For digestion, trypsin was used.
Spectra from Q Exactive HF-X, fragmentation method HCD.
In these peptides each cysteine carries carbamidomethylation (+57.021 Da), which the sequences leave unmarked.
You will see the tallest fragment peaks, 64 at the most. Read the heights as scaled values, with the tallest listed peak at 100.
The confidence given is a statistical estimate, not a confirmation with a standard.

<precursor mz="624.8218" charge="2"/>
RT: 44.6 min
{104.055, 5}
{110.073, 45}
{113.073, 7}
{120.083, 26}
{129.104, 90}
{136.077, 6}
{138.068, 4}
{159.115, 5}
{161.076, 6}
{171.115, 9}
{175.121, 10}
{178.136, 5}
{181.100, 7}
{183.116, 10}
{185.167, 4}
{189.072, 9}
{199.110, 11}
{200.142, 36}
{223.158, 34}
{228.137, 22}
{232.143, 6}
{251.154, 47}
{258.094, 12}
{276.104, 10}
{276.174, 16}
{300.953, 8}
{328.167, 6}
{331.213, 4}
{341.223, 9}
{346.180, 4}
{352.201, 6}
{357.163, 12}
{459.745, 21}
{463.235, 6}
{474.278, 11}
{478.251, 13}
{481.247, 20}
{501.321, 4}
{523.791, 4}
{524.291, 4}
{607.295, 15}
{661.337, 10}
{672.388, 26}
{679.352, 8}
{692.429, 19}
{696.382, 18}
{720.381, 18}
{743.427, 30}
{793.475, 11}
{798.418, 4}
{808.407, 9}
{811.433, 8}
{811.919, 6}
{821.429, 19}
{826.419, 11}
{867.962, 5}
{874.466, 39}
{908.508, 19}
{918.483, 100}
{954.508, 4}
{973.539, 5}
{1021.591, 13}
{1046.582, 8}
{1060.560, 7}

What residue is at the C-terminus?
Arginine, i.e. R.

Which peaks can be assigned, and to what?
y9	874.466
y8	743.427
y7	672.388
b4-H2O	357.163
b3-H2O	258.094
y1	175.121
b3	276.104
b2	189.072
a2	161.076
y2	232.143
M immonium	104.055
y10	973.539
y5	501.321
y3	331.213

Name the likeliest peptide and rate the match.
GMSVMAGNGLVGR
Probability: 0.99
Close rivals: n/a
Probably co-isolated: HLTEPTFKPTIEAMTR [z=3] - b2 251.154, b3 352.201, y4 478.251, b4 481.247, y5 607.295, b6 679.352, y6 720.381, y7 821.429, b7 826.419, y8 918.483, y9 1046.582